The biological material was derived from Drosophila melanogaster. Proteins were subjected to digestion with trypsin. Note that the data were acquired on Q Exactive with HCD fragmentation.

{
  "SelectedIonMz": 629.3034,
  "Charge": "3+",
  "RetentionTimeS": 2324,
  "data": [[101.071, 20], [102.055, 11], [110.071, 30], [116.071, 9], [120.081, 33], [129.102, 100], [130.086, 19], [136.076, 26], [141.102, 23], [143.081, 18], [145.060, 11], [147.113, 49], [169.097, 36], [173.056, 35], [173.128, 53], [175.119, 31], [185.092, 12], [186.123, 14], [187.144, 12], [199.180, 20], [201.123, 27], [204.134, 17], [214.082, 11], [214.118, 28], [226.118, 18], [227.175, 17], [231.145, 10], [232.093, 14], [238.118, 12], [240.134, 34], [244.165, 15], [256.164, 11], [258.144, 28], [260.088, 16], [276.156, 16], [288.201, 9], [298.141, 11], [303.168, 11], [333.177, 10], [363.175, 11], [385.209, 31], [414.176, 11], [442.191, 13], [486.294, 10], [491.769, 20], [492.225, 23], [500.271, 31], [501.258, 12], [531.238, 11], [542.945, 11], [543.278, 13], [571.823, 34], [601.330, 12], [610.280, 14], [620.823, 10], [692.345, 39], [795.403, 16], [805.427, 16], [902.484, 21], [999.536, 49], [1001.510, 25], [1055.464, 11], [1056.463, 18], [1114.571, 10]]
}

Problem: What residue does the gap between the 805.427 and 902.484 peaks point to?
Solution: The residue mass of proline (P) is 97.053, which matches the gap of 97.057.

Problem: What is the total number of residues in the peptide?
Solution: 18 residues in total.

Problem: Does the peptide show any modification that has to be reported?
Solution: No, there is none to report.

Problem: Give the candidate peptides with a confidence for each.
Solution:
1. DGSPAESKDPPISISEEK (firm, 99%)

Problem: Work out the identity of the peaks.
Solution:
* 147.113 = y1
* 276.156 = y2
* 492.225 = y4
* 692.345 = y6
* 805.427 = y7
* 902.484 = y8
* 999.536 = y9
* 500.271 = y9 2+
* 1114.571 = y10
* 542.945 = y15 3+
* 173.056 = b2
* 260.088 = b3
* 129.102 = y1-H2O
* 130.086 = y1-NH3
* 258.144 = y2-H2O
* 145.060 = a2
* 232.093 = a3
* 298.141 = int. PAE
* 102.055 = immonium E
* 543.278 = y15 3+ M+1